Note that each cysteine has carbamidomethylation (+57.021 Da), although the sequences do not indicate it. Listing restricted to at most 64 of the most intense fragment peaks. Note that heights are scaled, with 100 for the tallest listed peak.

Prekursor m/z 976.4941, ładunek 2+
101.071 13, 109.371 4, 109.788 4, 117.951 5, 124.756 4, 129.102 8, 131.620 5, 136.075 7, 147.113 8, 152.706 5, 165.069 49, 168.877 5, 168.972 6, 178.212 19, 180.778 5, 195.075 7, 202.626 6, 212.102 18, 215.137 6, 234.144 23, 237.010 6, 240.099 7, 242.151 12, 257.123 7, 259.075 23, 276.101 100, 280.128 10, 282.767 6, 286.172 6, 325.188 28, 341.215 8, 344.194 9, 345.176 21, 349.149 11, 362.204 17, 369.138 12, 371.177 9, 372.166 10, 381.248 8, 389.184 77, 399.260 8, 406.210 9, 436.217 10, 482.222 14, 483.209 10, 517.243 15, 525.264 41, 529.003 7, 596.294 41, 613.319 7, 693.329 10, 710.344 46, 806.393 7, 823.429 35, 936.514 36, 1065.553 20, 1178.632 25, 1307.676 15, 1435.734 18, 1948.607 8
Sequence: M(+15.99)QLQQELELLNAYQSK (almost certain)
Elemental formula: C84H138N22O29S; Theoretical neutral mass: 1950.9721 Da; Bonds covered: 14 of 15; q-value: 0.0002; Measured neutral mass: 1950.974 Da; Residues whose order the peaks leave open: M1-Q2
Peak identities:
immonium Q	101.071
y1-18	129.102
immonium Y	136.075
y1	147.113
b2-64	212.102
y2	234.144
internal QL	242.151
internal QQ	257.123
b2-17	259.075
b2	276.101
b3-64	325.188
internal LLN	341.215
y3-18	344.194
y3-17	345.176
internal NAY	349.149
y3	362.204
b3-18	371.177
b3	389.184
b4	517.243
y4	525.264
y5	596.294
y6	710.344
y7-17	806.393
y7	823.429
y8	936.514
y9	1065.553
y10	1178.632
y11	1307.676
y12	1435.734

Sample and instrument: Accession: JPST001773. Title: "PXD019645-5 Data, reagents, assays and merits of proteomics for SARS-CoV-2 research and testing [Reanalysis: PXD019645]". The proteins underwent trypsin digestion. Recorded on Orbitrap Fusion Lumos.